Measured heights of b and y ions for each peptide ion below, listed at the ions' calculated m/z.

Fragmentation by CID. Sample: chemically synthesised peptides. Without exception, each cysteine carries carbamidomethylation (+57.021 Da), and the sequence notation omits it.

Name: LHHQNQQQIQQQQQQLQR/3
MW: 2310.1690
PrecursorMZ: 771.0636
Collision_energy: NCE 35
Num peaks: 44
251.150 65 b2+
303.178 307 y2+
336.693 28 y5++
388.209 102 b3+
400.722 26 y6++
416.262 427 y3+
443.718 115 b7++
464.752 60 y7++
507.747 526 b8++
516.268 61 b4+
528.781 117 y8++
544.320 522 y4+
564.289 415 b9++
592.810 180 y9++
628.318 755 b10++
630.311 163 b5+
649.352 204 y10++
672.379 648 y5+
692.347 663 b11++
713.381 149 y11++
756.377 685 b12++
758.369 166 b6+
800.437 665 y6+
820.406 541 b13++
841.440 26 y13++
884.435 635 b14++
886.428 259 b7+
928.496 619 y7+
948.465 563 b15++
962.491 94 y15++
1005.007 805 b16++
1014.486 287 b8+
1031.020 221 y16++
1056.554 503 y8+
1069.036 999 b17++
1099.550 37 y17++
1127.570 318 b9+
1184.613 531 y9+
1255.629 172 b10+
1297.697 125 y10+
1383.688 44 b11+
1425.756 35 y11+
1511.746 19 b12+
1639.805 10 b13+

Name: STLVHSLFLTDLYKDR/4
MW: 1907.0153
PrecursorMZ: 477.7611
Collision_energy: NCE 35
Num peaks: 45
145.577 2 y2++
175.119 40 y1+
189.087 373 b2+
194.440 1 y4+++
209.624 5 y3++
232.134 3 y5+++
269.653 16 b5++
270.477 7 y6+++
290.146 18 y2+
291.156 26 y4++
302.171 25 b3+
341.854 34 y8+++
369.711 73 b7++
401.239 17 b4+
418.241 1 y3+
428.571 9 y10+++
443.245 42 b8++
455.735 85 y7++
457.582 76 y11+++
499.787 16 b9++
538.298 41 b5+
540.299 8 b14+++
550.311 33 b10++
578.642 18 b15+++
581.304 55 y4+
585.811 999 y9++
607.824 621 b11++
625.330 24 b6+
642.353 110 y10++
664.366 8 b12++
685.869 300 y11++
694.388 14 y5+
738.414 57 b7+
745.898 39 b13++
754.399 138 y12++
803.933 10 y13++
809.415 28 y6+
867.459 6 b15++
885.483 14 b8+
910.463 11 y7+
998.567 2 b9+
1023.547 3 y8+
1099.615 1 b10+
1170.615 1 y9+
1214.642 1 b11+

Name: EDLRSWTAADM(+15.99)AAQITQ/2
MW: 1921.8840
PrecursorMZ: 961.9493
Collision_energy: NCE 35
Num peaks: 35
358.161 7 b3+
361.208 46 y3+
480.233 8 b8++
489.267 82 y4+
514.262 95 b4+
560.304 32 y5+
573.265 10 b10++
601.294 40 b5+
631.341 25 y6+
682.301 15 b12++
778.376 74 y7+
781.849 381 b14++
783.372 93 y14++
787.373 207 b6+
838.391 999 b15++
839.914 277 y15++
888.421 720 b7+
888.915 720 b16++
893.403 101 y8+
897.428 99 y16++
964.440 1 y9+
1030.495 328 b9+
1035.478 110 y10+
1136.525 111 y11+
1145.522 150 b10+
1292.558 112 b11+
1322.604 14 y12+
1363.595 129 b12+
1409.637 28 y13+
1434.632 270 b13+
1562.690 191 b14+
1565.738 8 y14+
1675.774 84 b15+
1678.822 3 y15+
1776.822 8 b16+

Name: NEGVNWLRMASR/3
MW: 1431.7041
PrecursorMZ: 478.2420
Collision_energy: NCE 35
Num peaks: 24
167.098 5 y3++
175.119 7 y1+
232.618 3 y4++
244.093 107 b2+
262.151 5 y2+
301.114 21 b3+
310.668 25 y5++
333.188 6 y3+
367.211 39 y6++
400.183 34 b4+
460.250 61 y7++
464.229 43 y4+
485.249 14 b8++
517.272 205 y8++
550.769 6 b9++
566.806 65 y9++
586.287 11 b10++
595.317 999 y10++
620.330 1 y5+
629.803 5 b11++
659.838 47 y11++
700.305 3 b6+
733.414 2 y6+
813.389 1 b7+

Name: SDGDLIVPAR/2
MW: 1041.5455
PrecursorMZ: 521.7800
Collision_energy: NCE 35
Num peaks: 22
175.119 22 y1+
203.066 30 b2+
246.156 6 y2+
260.088 15 b3+
278.184 4 y5++
334.726 10 y6++
343.209 561 y3+
375.115 146 b4+
392.240 5 y7++
420.751 8 y8++
442.277 999 y4+
478.264 12 y9++
488.199 327 b5+
555.361 559 y5+
601.283 609 b6+
668.445 128 y6+
700.351 392 b7+
783.472 15 y7+
797.404 9 b8+
840.494 53 y8+
868.441 9 b9+
955.521 1 y9+